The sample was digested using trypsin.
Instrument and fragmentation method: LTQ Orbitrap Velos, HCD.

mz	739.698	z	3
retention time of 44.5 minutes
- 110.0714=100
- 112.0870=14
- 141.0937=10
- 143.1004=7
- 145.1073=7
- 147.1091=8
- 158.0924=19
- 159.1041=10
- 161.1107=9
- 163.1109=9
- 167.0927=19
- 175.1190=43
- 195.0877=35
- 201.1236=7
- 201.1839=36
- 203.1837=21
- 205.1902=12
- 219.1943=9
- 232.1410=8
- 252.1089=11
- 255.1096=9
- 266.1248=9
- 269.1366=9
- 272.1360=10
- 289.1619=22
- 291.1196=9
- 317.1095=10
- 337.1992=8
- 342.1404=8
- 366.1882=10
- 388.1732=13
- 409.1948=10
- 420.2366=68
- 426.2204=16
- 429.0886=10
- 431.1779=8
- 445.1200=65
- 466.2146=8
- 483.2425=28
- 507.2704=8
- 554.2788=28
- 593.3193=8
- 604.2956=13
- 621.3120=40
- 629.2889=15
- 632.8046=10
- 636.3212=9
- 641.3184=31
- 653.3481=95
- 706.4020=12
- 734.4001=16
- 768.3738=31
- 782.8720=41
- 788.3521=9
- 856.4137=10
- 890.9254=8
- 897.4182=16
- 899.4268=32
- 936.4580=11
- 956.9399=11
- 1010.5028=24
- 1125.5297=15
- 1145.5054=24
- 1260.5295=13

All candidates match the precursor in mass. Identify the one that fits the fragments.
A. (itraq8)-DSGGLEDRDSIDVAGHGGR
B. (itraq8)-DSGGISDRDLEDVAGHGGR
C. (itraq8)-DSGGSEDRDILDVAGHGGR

B, peptide (itraq8)-DSGGISDRDLEDVAGHGGR.

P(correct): 0.99
Identified fragments:
- immonium H, 110.0714
- immonium R-NH3, 112.0870
- y(1)-NH3, 158.0924
- internal GH-CO, 167.0927
- y(1), 175.1190
- internal GH, 195.0877
- internal IS, 201.1236
- y(2), 232.1410
- internal GHG, 252.1089
- internal AGH, 266.1248
- y(3)-NH3, 272.1360
- y(3), 289.1619
- y(4)-NH3, 409.1948
- b(1), 420.2366
- y(4), 426.2204
- y(5)-NH3, 466.2146
- y(5), 483.2425
- b(2), 507.2704
- y(6), 554.2788
- a(4), 593.3193
- b(9)++, 604.2956
- b(4), 621.3120
- y(12)-NH3++, 632.8046
- y(7)-NH3, 636.3212
- y(12)++, 641.3184
- y(7), 653.3481
- a(5), 706.4020
- b(5), 734.4001
- y(8), 768.3738
- b(12)++, 782.8720
- y(9), 897.4182
- y(18)++, 899.4268
- b(7), 936.4580
- y(10), 1010.5028
- y(11), 1125.5297